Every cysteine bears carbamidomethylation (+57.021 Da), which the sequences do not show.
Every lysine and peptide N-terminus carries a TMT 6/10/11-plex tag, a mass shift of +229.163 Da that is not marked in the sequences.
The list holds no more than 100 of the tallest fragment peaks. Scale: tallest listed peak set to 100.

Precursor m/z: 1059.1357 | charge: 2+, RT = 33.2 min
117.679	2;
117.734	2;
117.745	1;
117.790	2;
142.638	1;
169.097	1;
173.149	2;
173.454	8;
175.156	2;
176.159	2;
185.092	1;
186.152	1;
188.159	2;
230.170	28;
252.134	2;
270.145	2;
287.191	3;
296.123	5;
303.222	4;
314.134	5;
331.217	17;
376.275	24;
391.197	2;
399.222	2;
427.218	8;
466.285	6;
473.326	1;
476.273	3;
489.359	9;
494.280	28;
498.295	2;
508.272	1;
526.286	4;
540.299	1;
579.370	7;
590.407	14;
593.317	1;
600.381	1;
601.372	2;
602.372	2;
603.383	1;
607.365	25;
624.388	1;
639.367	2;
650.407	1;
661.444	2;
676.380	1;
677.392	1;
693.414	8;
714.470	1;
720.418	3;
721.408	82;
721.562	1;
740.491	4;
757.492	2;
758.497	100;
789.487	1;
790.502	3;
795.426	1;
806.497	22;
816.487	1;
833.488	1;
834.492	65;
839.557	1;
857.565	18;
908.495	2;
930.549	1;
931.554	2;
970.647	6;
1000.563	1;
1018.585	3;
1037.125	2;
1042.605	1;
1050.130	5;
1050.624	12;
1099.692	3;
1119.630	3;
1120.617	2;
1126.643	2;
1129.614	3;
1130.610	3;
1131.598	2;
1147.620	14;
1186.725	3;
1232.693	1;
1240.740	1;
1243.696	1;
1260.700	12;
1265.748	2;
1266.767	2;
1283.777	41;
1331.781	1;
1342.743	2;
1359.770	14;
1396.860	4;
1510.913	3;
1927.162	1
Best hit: TYLNLPSEIVPATLK
Probability correct: 0.99
Not ruled out: nothing close
Modified residues: only the fixed ones
Chemical formula: C93[13C]8H167N19[15N]2O27
Precursor mass error: +0.9 ppm
Bonds covered: 14 of 14
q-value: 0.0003
Observed mass: 2116.257 Da
Order taken from the database: none
Assignments: 376.275 y1; 489.359 y2; 590.407 y3; 661.444 y4; 758.497 y5; 857.565 y6; 970.647 y7; 1099.692 y8; 1186.725 y9; 1283.777 y10; 1396.860 y11; 1510.913 y12; 331.217 b1; 494.280 b2; 607.365 b3; 721.408 b4; 834.492 b5; 1018.585 b7; 1147.620 b8; 1260.700 b9; 1359.770 b10; 740.491 y5-H2O; 839.557 y6-H2O; 476.273 b2-H2O; 816.487 b5-H2O; 1000.563 b7-H2O; 1129.614 b8-H2O; 1342.743 b10-NH3; 303.222 a1; 466.285 a2; 579.370 a3; 693.414 a4; 806.497 a5; 1119.630 a8; 1331.781 a10; 1050.130 prec-H2O^2; 1050.624 prec-NH3^2; 169.097 internal PA; 185.092 internal PS; 252.134 internal PAT-H2O; 270.145 internal PAT; 296.123 internal PSE-H2O; 314.134 internal PSE; 391.197 internal YLN; 427.218 internal LPSE; 526.286 internal PSEIV; 230.170 cleaved tag; 1130.610 b8-H2O iso1

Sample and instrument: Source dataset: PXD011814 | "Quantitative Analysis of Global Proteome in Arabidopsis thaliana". The sample was taken from Arabidopsis thaliana. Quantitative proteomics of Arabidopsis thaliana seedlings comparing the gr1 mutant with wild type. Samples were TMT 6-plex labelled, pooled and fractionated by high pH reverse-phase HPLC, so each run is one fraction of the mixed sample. Conditions of this sample: material: seedling. The digest was prepared with trypsin. The instrument in this experiment was Q Exactive; ions were fragmented by HCD.